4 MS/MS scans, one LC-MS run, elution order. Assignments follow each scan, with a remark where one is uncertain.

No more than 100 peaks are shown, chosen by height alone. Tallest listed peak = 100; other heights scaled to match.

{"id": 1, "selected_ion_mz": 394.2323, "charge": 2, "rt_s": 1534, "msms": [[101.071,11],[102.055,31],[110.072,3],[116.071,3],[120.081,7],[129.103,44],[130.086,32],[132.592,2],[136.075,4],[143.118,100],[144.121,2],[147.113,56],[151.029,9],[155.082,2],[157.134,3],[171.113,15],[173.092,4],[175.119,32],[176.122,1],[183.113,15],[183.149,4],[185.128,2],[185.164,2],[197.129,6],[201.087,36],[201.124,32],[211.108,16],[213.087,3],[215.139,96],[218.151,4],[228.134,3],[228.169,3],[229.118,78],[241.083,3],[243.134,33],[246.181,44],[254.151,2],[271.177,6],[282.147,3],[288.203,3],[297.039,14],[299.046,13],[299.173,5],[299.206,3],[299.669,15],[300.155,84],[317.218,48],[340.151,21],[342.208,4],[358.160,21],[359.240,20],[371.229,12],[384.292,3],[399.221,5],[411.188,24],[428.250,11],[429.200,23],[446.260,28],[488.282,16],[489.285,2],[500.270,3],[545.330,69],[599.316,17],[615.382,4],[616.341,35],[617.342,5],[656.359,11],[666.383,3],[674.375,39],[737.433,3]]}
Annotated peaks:
147.113 y1
246.181 y2
317.218 y3
446.260 y4
545.330 y5
674.375 y6
243.134 b2
342.208 b3
129.103 y1-H2O
130.086 y1-NH3
228.169 y2-H2O
299.206 y3-H2O
428.250 y4-H2O
656.359 y6-H2O
215.139 a2
282.147 VEA-H2O internal
300.155 VEA internal
340.151 EVE-H2O internal
358.160 EVE internal
399.221 VEAV internal
429.200 EVEA internal
102.055 imm E
Interpretation: LEVEAVK
P(correct): 95%

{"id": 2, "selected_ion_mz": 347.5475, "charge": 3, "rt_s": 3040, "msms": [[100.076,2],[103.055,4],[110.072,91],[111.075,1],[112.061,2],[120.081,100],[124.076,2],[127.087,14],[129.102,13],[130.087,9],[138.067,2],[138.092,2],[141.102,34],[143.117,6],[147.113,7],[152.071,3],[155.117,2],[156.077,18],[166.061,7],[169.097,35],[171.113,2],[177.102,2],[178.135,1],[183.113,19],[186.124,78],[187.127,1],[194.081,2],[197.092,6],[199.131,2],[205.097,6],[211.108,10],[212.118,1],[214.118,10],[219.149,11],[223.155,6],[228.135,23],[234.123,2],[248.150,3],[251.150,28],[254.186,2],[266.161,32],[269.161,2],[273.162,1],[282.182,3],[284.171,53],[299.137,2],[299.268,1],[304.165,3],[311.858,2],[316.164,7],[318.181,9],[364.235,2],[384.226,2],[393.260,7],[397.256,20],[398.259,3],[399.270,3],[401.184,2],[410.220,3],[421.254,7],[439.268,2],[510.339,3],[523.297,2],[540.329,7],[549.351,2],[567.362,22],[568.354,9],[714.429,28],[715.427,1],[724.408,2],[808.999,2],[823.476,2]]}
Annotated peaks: nothing assigned
Interpretation: unknown

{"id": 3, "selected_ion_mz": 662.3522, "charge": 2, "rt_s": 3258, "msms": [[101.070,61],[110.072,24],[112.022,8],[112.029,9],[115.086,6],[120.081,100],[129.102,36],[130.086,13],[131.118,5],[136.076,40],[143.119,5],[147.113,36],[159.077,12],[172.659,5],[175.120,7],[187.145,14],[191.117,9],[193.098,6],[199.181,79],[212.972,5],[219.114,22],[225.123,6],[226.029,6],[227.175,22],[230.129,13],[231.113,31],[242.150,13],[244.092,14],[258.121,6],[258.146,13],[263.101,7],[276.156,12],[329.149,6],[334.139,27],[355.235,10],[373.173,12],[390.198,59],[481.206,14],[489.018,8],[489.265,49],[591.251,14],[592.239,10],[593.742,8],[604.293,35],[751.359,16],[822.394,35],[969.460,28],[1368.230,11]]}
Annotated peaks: nothing assigned
Interpretation: unknown

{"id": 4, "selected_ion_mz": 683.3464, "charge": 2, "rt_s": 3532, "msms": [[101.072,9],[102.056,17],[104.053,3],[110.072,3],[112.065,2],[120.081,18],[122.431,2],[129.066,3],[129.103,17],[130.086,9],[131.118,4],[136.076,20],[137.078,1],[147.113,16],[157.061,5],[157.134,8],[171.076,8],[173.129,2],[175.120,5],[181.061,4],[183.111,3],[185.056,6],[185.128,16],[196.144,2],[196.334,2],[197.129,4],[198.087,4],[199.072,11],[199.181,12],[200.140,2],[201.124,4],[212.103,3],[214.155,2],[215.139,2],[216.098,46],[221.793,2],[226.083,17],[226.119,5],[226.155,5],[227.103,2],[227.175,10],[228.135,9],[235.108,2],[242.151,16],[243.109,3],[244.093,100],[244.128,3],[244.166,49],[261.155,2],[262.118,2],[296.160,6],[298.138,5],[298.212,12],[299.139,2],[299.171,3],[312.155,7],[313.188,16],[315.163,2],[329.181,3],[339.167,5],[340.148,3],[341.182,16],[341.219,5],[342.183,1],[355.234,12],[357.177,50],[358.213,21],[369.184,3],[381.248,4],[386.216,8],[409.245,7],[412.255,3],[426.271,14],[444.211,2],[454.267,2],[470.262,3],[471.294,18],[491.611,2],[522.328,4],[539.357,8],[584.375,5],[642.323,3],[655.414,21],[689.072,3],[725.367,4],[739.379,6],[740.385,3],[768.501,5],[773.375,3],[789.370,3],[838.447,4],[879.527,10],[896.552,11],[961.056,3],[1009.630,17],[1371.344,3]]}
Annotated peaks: nothing assigned
Interpretation: no peptide assigned
Some peaks fit a peptide that may have been co-isolated: NEILQLAILNPK, 2+, precursor 683.41. Ions: y1 147.113, b2 244.093, y2 244.166, b3 357.177, b4 470.262, y4 471.294, y5 584.375, y6 655.414, y7 768.501, y8 896.552

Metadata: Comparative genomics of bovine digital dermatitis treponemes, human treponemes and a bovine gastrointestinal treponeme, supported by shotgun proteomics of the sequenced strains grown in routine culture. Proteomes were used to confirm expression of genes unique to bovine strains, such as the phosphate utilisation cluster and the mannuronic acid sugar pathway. Experimental condition: organism: Treponema pedis; material: cell pellet. Digest: trypsin. Instrument used: Q Exactive.